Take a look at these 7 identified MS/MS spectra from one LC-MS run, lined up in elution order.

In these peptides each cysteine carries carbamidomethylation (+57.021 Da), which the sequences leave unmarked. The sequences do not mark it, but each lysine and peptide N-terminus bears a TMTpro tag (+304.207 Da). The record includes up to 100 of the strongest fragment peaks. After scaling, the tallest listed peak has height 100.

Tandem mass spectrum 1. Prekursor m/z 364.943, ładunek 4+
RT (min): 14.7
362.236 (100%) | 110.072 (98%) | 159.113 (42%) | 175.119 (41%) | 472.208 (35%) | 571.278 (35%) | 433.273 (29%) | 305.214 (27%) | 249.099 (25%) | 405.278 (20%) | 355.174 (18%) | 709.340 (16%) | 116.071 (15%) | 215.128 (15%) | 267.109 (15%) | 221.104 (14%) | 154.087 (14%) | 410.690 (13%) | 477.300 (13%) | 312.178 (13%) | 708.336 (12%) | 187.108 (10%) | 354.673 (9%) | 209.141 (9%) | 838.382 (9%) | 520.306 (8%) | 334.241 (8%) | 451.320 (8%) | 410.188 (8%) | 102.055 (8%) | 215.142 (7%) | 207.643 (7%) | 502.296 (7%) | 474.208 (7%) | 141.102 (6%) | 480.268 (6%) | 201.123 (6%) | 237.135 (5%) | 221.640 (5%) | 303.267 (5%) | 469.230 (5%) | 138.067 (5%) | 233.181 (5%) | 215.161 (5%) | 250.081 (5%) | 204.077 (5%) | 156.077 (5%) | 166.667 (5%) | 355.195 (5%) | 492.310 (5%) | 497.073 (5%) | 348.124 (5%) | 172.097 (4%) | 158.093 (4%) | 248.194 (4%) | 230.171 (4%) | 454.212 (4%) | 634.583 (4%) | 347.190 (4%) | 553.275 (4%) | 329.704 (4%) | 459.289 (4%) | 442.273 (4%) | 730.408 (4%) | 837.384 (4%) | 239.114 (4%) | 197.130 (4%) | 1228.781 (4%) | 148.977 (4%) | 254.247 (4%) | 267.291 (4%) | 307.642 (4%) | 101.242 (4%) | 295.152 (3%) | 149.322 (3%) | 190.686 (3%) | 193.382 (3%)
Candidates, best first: {"GASVEHVCHR as its M+1 isotope": 0.99}
Mods: only the fixed ones | Explained intensity: 71% | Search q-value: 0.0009 | Protein match: Developmentally-regulated GTP-binding protein 2 (DRG2, P55039) | Protein positions: 312-321
Peak labels:
102.055  immonium E
110.072  immonium H
158.093  y(1)-NH3
159.113  internal SV-CO
175.119  y(1)
187.108  internal SV
209.141  internal HV-CO
237.135  internal HV
239.114  internal EH-CO
249.099  internal EH-H2O
267.109  internal EH
295.152  y(2)-NH3
305.214  intact tag
312.178  y(2)
334.241  a(1)
354.673  y(5)++
355.174  y(5)++ M+1
362.236  b(1)
405.278  a(2)
410.188  y(6)-H2O++
410.690  y(6)-H2O++ M+1
433.273  b(2)
472.208  y(3)
492.310  a(3)
502.296  b(3)-H2O
520.306  b(3)
571.278  y(4)
708.336  y(5)
709.340  y(5) M+1
730.408  b(5)-H2O
837.384  y(6)
838.382  y(6) M+1

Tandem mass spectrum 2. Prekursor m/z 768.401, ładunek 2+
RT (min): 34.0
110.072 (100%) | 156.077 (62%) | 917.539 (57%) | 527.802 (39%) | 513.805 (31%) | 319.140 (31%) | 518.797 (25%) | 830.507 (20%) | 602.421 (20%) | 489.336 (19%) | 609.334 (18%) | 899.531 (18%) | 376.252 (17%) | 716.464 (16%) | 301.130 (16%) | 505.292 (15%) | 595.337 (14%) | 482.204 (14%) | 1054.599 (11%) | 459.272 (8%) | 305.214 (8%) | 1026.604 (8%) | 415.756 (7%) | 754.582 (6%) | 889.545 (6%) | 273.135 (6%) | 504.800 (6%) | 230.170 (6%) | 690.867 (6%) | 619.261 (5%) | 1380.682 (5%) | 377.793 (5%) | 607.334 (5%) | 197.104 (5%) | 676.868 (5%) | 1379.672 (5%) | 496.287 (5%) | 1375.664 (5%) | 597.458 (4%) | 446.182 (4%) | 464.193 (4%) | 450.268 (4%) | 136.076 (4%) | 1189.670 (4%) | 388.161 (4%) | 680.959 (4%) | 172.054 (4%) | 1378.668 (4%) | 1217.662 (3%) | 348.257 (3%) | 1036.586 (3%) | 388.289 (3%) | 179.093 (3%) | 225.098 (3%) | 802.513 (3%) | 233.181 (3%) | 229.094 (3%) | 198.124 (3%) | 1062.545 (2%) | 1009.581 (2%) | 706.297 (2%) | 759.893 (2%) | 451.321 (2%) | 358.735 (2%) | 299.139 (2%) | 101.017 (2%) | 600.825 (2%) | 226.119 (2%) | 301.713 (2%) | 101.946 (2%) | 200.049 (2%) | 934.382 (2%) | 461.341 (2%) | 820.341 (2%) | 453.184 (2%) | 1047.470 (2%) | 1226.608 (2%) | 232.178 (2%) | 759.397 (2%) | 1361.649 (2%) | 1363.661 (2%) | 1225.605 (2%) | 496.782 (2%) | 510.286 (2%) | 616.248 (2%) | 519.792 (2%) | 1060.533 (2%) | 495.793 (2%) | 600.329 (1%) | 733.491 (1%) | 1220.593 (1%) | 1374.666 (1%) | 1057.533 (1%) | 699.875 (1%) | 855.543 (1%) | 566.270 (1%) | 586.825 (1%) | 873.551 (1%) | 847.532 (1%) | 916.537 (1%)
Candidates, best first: {"ALLNNSHYYH": 0.99}
Mods: only the fixed ones | Explained intensity: 72% | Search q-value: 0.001 | Protein match: Dihydrolipoyl dehydrogenase, mitochondrial (DLD, P09622) | Protein positions: 90-99
Peak labels:
110.072  immonium H
136.076  immonium Y
156.077  y(1)
197.104  internal SH-CO
225.098  internal SH
229.094  internal NN
301.130  y(2)-H2O
305.214  intact tag
319.140  y(2)
348.257  a(1)
376.252  b(1)
388.161  internal SHY
453.184  internal NNSH
461.341  a(2)
464.193  y(3)-H2O
482.204  y(3)
489.336  b(2)
518.797  b(7)-H2O++
527.802  b(7)++
600.329  b(8)-H2O++
600.825  b(8)-NH3++
602.421  b(3)
609.334  b(8)++
619.261  y(4)
690.867  b(9)++
706.297  y(5)
716.464  b(4)
759.397  p-H2O++
759.893  p-NH3++
802.513  a(5)
820.341  y(6)
830.507  b(5)
889.545  a(6)
899.531  b(6)-H2O
917.539  b(6)
934.382  y(7)
1026.604  a(7)
1036.586  b(7)-H2O
1047.470  y(8)
1054.599  b(7)
1189.670  a(8)
1217.662  b(8)

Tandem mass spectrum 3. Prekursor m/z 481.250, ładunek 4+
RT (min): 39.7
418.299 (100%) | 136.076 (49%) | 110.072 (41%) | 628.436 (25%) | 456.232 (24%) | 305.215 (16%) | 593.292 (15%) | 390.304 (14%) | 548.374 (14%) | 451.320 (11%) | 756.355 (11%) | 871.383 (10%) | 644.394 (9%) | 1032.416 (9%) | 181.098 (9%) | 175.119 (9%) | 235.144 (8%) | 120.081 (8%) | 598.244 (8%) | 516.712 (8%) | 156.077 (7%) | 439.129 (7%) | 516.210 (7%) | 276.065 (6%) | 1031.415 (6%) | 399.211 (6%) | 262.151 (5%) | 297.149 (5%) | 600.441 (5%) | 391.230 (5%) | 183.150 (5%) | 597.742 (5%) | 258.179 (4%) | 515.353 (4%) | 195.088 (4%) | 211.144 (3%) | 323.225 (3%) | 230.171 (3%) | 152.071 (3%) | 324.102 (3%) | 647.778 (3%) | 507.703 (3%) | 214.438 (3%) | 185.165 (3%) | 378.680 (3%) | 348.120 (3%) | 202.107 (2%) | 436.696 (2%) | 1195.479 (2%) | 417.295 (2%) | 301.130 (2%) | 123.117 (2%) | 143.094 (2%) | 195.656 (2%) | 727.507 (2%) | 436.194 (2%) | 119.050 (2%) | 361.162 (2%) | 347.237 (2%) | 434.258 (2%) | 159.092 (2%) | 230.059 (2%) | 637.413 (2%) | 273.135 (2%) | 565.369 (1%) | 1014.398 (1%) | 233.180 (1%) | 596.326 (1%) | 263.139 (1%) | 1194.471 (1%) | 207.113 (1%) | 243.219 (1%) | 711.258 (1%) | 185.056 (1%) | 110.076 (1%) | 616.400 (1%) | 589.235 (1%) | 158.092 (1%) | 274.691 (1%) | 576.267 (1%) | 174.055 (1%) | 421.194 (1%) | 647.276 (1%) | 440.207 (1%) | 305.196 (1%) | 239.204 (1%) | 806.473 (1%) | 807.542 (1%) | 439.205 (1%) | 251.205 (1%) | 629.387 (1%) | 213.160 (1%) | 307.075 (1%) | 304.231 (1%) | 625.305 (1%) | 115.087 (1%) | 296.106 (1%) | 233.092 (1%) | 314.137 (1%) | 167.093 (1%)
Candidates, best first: {"LPLVYCDYHGHSR as its M+1 isotope": 0.99}
Mods: only the fixed ones | Explained intensity: 76% | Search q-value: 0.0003 | Protein match: Cytosolic carboxypeptidase 1 (AGTPBP1, Q9UPW5) | Protein positions: 1009-1021
Peak labels:
110.072  immonium H
136.076  immonium Y
158.092  y(1)-NH3
167.093  internal HG-CO
175.119  y(1)
183.150  internal PL-CO
185.165  internal LV-CO
195.088  internal HG
211.144  internal PL
213.160  internal LV
235.144  internal VY-CO
262.151  y(2)
263.139  internal VY
273.135  internal YH-CO
276.065  internal CD
296.106  internal YC-CO
297.149  y(5)++
301.130  internal YH
305.215  intact tag
324.102  internal YC
378.680  y(6)++
390.304  a(1)
399.211  y(3)
418.299  b(1)
436.194  y(7)++
436.696  y(7)++ M+1
439.129  internal YCD
439.205  y(4)-NH3
456.232  y(4)
515.353  b(2)
516.210  y(8)++
516.712  y(8)++ M+1
576.267  y(5)-NH3
589.235  y(9)-NH3++
593.292  y(5)
597.742  y(9)++
598.244  y(9)++ M+1
600.441  a(3)
628.436  b(3)
647.276  y(10)++
647.778  y(10)++ M+1
727.507  b(4)
756.355  y(6)
871.383  y(7)
1031.415  y(8)
1032.416  y(8) M+1
1194.471  y(9)
1195.479  y(9) M+1

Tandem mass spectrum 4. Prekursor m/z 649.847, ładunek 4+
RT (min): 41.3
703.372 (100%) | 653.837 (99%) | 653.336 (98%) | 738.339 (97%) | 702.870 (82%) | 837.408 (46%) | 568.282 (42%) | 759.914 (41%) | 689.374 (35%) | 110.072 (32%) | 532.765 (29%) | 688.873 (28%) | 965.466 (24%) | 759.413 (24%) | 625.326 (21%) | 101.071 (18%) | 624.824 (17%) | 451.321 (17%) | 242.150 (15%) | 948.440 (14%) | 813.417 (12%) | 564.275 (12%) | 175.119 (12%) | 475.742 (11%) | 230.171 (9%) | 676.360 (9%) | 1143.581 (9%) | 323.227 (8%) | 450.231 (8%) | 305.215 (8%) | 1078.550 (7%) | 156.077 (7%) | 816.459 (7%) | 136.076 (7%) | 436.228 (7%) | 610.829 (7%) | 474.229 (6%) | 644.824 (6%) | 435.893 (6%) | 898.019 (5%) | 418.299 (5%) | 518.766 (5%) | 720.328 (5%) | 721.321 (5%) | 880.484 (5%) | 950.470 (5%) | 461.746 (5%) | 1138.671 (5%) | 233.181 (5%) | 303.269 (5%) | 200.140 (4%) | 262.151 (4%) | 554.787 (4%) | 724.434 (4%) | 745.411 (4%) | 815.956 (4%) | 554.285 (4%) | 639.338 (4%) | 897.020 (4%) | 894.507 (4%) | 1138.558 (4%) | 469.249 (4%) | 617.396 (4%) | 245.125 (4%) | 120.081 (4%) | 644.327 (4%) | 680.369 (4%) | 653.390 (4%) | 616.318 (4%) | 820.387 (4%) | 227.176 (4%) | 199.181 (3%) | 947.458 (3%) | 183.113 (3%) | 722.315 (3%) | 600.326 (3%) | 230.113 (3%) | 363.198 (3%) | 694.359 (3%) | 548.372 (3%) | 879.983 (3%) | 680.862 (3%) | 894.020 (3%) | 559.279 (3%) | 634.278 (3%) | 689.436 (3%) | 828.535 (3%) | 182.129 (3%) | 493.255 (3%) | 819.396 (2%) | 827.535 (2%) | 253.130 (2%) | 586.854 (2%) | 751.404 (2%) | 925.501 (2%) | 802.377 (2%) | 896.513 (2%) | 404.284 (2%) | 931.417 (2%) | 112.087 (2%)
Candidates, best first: {"NQEHHNALGVILQVSSNSTSR as its M+1 isotope": 0.99}
Mods: only the fixed ones | Explained intensity: 78% | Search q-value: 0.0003 | Protein match: Superkiller complex protein 2 (SKIC2, Q15477) | Protein positions: 849-869
Peak labels:
101.071  immonium Q
110.072  immonium H
112.087  immonium R-NH3
175.119  y(1)
199.181  internal IL-CO
227.176  internal IL
242.150  internal LQ
245.125  y(2)-NH3
262.151  y(2)
305.215  intact tag
363.198  y(3)
435.893  b(9)+++
436.228  internal HNAL
450.231  y(4)
474.229  y(9)-H2O++
475.742  b(5)++
532.765  b(6)++
559.279  b(7)-H2O++
564.275  y(5)
568.282  b(7)++
624.824  b(8)++
625.326  b(8)++ M+1
634.278  y(6)-NH3
644.327  b(9)-H2O++
644.824  b(9)-NH3++
653.336  b(9)++
653.837  b(9)++ M+1
676.360  b(3)
694.359  b(10)-NH3++
702.870  b(10)++
703.372  b(10)++ M+1
720.328  y(7)-H2O
738.339  y(7)
759.413  b(11)++
759.914  b(11)++ M+1
813.417  b(4)
815.956  b(12)++
816.459  b(12)++ M+1
819.396  y(8)-H2O
820.387  y(8)-NH3
837.408  y(8)
879.983  b(13)++
880.484  b(13)++ M+1
947.458  y(9)-H2O
948.440  y(9)-NH3
950.470  b(5)
965.466  y(9)
1078.550  y(10)

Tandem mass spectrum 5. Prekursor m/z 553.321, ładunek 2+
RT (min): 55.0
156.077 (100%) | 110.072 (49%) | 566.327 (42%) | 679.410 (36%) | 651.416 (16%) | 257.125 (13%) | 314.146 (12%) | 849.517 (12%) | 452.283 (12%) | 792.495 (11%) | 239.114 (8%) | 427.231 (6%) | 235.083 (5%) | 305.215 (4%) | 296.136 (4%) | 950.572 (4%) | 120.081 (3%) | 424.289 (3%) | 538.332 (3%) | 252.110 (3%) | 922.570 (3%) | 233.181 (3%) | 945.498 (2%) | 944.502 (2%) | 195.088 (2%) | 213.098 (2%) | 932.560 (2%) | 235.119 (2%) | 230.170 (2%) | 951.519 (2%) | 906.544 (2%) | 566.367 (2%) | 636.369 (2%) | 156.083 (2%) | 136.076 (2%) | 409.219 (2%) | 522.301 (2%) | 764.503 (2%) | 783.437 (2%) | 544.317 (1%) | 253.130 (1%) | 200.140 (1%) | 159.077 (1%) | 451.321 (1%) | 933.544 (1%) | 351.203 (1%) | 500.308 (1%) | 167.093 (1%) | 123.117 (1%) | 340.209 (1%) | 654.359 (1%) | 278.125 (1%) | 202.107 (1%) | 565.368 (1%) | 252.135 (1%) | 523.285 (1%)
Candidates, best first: {"FNILGTH": 0.99}
Mods: only the fixed ones | Explained intensity: 88% | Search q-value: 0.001 | Protein match: Signal transducer and activator of transcription 1-alpha/beta (STAT1, P42224) | Protein positions: 380-386
Peak labels:
110.072  immonium H
120.081  immonium F
156.077  y(1)
159.077  internal GT
239.114  y(2)-H2O
257.125  y(2)
296.136  y(3)-H2O
305.215  intact tag
314.146  y(3)
409.219  y(4)-H2O
424.289  a(1)
427.231  y(4)
452.283  b(1)
522.301  y(5)-H2O
538.332  a(2)
544.317  p-H2O++
566.327  b(2)
651.416  a(3)
654.359  y(6)
679.410  b(3)
764.503  a(4)
792.495  b(4)
849.517  b(5)
922.570  a(6)
932.560  b(6)-H2O
933.544  b(6)-NH3
950.572  b(6)

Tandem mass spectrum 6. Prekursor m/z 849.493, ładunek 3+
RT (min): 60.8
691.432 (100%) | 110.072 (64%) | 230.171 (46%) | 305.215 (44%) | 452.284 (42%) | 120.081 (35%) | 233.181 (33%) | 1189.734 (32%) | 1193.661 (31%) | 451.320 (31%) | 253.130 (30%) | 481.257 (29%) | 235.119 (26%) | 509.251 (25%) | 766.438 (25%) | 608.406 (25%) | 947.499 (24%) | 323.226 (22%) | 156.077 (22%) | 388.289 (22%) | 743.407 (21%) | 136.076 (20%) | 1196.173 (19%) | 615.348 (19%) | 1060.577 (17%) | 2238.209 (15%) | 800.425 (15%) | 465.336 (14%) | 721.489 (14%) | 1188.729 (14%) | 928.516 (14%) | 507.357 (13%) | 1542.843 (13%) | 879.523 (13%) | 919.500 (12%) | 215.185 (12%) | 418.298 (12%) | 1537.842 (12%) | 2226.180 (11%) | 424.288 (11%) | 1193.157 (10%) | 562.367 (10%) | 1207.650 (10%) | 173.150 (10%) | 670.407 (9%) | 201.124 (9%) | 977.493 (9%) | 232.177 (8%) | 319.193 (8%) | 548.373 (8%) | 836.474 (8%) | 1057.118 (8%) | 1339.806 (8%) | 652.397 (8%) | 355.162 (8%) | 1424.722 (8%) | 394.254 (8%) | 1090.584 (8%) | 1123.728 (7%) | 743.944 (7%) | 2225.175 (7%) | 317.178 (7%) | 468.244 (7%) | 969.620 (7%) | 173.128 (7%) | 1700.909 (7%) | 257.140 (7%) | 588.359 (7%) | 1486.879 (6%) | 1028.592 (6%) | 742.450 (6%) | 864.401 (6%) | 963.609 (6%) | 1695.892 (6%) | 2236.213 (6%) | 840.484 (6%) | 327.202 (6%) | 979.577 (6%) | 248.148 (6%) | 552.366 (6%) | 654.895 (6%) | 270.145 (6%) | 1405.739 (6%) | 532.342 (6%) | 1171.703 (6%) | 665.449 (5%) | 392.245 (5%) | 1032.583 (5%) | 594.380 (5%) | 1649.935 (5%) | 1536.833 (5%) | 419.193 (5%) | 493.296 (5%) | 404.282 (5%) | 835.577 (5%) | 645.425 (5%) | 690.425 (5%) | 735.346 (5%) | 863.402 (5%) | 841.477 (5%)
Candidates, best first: {"FYQGFLFSEKPE[Methyl]K": 0.90}
Mods: methylation on E12 | Explained intensity: 34% | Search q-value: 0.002 | Protein match: DNA-dependent protein kinase catalytic subunit (PRKDC, P78527) | Protein positions: 1961-1973
Peak labels:
120.081  immonium F
136.076  immonium Y
305.215  intact tag
424.288  a(1)
451.320  y(1)
452.284  b(1)
562.367  y(4)++
594.380  y(2)
615.348  b(2)
670.407  y(6)++
691.432  y(3)
743.407  b(3)
743.944  y(7)++
800.425  b(4)
919.500  a(5)
928.516  b(10)++
947.499  b(5)
1032.583  a(6)
1060.577  b(6)
1123.728  y(4)
1207.650  b(7)
1339.806  y(6)
1486.879  y(7)

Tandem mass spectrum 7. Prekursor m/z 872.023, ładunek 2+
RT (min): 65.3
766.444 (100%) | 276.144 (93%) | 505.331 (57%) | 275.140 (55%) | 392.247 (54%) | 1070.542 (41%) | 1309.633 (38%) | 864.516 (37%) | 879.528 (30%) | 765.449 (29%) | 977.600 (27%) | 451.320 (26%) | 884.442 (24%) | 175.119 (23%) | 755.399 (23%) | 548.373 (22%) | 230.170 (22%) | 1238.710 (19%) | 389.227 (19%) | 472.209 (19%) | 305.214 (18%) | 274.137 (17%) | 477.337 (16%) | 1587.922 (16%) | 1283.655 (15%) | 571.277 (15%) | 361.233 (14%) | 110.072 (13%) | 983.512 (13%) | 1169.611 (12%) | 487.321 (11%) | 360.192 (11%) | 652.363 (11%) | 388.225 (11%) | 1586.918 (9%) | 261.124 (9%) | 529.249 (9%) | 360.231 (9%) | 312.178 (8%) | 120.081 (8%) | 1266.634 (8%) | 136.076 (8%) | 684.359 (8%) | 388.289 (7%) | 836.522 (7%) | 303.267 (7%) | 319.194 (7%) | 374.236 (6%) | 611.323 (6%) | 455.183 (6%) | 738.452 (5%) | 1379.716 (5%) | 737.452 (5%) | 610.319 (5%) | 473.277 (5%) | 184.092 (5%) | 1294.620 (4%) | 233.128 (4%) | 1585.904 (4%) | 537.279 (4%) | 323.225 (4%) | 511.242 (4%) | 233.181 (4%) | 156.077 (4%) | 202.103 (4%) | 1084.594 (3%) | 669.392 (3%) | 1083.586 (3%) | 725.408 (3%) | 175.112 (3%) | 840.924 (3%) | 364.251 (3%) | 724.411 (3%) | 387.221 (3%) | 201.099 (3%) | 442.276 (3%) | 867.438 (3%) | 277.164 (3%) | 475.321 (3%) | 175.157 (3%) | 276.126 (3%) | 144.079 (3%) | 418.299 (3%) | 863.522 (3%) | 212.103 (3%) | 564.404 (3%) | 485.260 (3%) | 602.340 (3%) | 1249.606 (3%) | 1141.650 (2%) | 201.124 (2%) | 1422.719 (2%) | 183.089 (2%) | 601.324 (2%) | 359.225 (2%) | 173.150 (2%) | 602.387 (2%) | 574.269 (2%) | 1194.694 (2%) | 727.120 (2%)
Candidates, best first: {"SLPYVLPW[Dioxidation]K": 0.90}
Mods: dioxidation on W8 | Explained intensity: 39% | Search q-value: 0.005 | Protein match: Gametocyte-specific factor 1 (GTSF1, Q8WW33) | Protein positions: 153-161
Peak labels:
136.076  immonium Y
305.214  intact tag
360.192  internal PYV
364.251  a(1)
392.247  b(1)
451.320  y(1)
473.277  internal LPYV
477.337  a(2)
487.321  b(2)-H2O
505.331  b(2)
602.387  b(3)
652.363  y(2)-NH3
669.392  y(2)
737.452  a(4)
765.449  b(4)
766.444  y(3)
836.522  a(5)
864.516  b(5)
879.528  y(4)
977.600  b(6)
1141.650  y(6)
1238.710  y(7)

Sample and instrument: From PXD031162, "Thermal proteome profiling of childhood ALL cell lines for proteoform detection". Species of origin: Homo sapiens. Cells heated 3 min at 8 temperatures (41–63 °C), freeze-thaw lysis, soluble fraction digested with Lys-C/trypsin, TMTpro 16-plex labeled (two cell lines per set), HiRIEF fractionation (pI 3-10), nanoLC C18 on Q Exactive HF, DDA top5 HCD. Sample conditions: material: cells; health: childhood B cell precursor acute lymphoblastic leukemia; extract: soluble protein after heat treatment; fraction: 55. For digestion, trypsin was used. The mass spectrometer used was Q Exactive HF, with HCD as the fragmentation method.